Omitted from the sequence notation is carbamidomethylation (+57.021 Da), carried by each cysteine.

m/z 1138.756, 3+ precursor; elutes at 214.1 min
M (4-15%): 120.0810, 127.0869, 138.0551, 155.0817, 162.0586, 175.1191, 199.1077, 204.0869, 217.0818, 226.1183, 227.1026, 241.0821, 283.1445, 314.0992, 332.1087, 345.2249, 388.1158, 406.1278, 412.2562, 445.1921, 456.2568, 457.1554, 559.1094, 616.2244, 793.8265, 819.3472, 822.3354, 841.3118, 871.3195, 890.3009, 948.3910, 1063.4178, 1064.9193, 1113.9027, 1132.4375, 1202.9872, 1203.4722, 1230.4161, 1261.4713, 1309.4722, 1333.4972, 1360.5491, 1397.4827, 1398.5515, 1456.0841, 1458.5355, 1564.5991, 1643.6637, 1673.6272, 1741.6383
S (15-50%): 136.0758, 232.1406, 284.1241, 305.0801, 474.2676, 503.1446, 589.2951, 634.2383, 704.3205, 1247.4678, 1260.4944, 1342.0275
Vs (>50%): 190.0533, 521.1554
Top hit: M(ox)DT(ph)DLYDEFGNYIGPELDS(ph)DEDDDELGR
Confidence: 90%
Not ruled out: M(ox)DTDLY(ph)DEFGNYIGPELDS(ph)DEDDDELGR, 5%
Too few site-determining ions to place the modification firmly.
PTMs: oxidation on M1, phosphorylation on T3 and phosphorylation on S19; Chemical formula: C136H198N32O65P2S; Calculated monoisotopic mass: 3413.2368 Da; From protein: 116 kDa U5 small nuclear ribonucleoprotein component (EFTUD2, Q15029); Species: Homo sapiens; Order not shown by the fragments: M1-D4, L5-I13, G14-E16, L17-D18
Matched peaks (top candidate):
| m/z | ion |
|---|---|
| 232.14 | y2 |
| 136.08 | Y immonium |
| 474.27 | y4 |
| 1247.47 | y11-H3PO4 |
| 589.30 | y5 |
| 284.12 | int. GPE |
| 704.32 | y6 |
| 948.39 | y8 |
| 345.22 | y3 |
| 1132.44 | y10-H3PO4 |
| 822.34 | y15-H3PO4^2 |
| 819.35 | y7 |
| 1643.66 | y15-H3PO4 |
| 175.12 | y1 |
| 120.08 | F immonium |
| 793.83 | y14-H3PO4^2 |
| 1360.55 | y12-H3PO4 |
| 1063.42 | y9 |
| 1230.42 | y10 |
| 559.11 | b4 |
| 871.32 | y15^2 |
| 1741.64 | y15 |
| 1458.54 | y12 |
| 456.26 | y4-H2O |

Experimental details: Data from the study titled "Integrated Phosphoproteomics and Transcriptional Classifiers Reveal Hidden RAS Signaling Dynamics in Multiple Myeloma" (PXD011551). Sample organism: Homo sapiens. Experimental condition: health: multiple myeloma; strain: MM.1S; extract: phosphopeptide enrichment (Fe3+-IMAC). Proteolysis: trypsin. Acquisition details: instrument Q Exactive Plus, fragmentation HCD.